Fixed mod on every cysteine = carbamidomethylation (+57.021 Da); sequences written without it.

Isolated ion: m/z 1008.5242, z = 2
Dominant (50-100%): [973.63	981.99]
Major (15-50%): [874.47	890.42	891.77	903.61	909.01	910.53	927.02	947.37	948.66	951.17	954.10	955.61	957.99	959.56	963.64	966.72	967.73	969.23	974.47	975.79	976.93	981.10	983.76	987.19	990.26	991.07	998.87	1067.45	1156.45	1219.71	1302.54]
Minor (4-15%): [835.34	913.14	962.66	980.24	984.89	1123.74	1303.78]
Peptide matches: {"GREDVSGEMALLVEGLGVGK": "possible, 60%"}
Neutral mass: 2015.034 Da
Fragment annotation: y19^2 980.24

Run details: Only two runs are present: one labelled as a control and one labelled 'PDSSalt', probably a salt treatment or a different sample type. Enzymatic digestion was performed using trypsin. How were the ions fragmented? By CID. Fragments were measured at unit resolution, so match them within 0.5 m/z.